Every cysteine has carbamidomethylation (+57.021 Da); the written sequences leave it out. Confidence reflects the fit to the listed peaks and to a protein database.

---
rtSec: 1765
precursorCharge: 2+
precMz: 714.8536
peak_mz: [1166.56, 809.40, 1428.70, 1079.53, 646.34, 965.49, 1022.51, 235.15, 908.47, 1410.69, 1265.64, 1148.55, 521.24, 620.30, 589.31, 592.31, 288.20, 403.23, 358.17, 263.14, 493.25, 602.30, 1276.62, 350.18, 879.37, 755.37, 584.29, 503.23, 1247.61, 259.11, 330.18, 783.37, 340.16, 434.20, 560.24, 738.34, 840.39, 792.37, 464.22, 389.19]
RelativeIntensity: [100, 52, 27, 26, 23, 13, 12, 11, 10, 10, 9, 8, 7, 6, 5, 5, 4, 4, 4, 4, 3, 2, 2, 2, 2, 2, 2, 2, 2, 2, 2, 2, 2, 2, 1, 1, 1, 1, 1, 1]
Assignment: YVSGGGVYGWDLR, near certain, 99%
Modifications: none
Formula: C66H93N17O19
Calculated mass: 1427.6834 Da
Error: +6.5 ppm
Intensity explained: 91%
Observed mass: 1427.693 Da
Interpreted peaks:
1166.56  y11
809.40  y6
1428.70  parent
1079.53  y10
646.34  y5
965.49  y8
1022.51  y9
235.15  a2
908.47  y7
1265.64  y12
1148.55  y11-H2O
521.24  b6
620.30  b7
589.31  y4
592.31  a7
288.20  y2
403.23  y3
263.14  b2
602.30  b7-H2O
350.18  b3
755.37  a8
503.23  b6-H2O
1247.61  y12-H2O
783.37  b8
840.39  b9
792.37  y6-NH3
464.22  b5
389.19  b4-H2O

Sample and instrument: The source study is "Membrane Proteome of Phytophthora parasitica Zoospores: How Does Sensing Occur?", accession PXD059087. The analysed material came from Phytophthora nicotianae. Recorded for this sample: material: zoospore flagella membrane fraction; time: zoospore stage; medium: V8 liquid medium, then 2% water agar for 7 days, zoospores released in water; extract: membrane-enriched (Mem-PER), SDS-PAGE gel band in-gel tryptic digest. The protease used was trypsin. Instrument: timsTOF Pro.